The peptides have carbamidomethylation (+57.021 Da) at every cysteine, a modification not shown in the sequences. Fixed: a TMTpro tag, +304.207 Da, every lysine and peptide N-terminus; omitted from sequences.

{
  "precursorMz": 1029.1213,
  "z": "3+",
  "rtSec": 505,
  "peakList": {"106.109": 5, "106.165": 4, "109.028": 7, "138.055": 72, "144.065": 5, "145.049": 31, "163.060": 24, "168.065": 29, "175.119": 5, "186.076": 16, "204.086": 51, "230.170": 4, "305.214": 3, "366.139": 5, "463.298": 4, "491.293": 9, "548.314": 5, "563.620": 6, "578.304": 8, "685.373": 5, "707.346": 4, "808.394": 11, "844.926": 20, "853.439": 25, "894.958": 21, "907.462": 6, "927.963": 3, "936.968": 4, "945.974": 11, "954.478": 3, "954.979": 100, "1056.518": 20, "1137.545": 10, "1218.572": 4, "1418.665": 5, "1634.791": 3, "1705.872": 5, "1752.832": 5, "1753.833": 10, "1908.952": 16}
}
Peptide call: WGHN[Glycan:HexNAc2Hex6]VTEFQQR via the M+1 peak
Match probability: 0.90
Modifications: an N-glycan of composition HexNAc2Hex6 on N4
Cleavages seen: 8 of 10
Protein: ERO1-like protein alpha (Ero1a, Q8R180)
Location: 273-283
Protein's organism: Mus musculus
Measured neutral mass: 3084.342 Da (M+1 peak)
Assigned peaks:
954.979: Y1(2+)
138.055: ox HexNAc fragment
204.086: ox HexNAc
168.065: ox HexNAc-2H2O
853.439: Y0(2+)
1056.518: Y2(2+)
186.076: ox HexNAc-H2O
1908.952: Y1
808.394: y6
1137.545: Y3(2+)
491.293: b1
578.304: y4
907.462: y7
144.065: ox HexNAc fragment
548.314: b2
175.119: y1
1705.872: Y0
685.373: b3
366.139: ox HexHexNAc
707.346: y5
463.298: a1
1218.572: Y4(2+)
305.214: intact tag

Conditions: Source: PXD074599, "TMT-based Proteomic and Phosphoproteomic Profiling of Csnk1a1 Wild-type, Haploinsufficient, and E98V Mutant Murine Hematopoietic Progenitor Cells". Sampled organism(s): Mus musculus. The study profiles the proteome and phosphoproteome of murine hematopoietic progenitor cells carrying different Csnk1a1 genotypes: wild type, heterozygous floxed, Cre-excised haploinsufficient (modelling del(5q) MDS) and the E98V point mutant. All genotypes were multiplexed with TMTpro 16-plex labelling, and the pooled peptides were high-pH fractionated, with phosphopeptides enriched for the phosphoproteome. Digestion enzyme: trypsin. Recorded with HCD fragmentation (instrument: Orbitrap Exploris 480).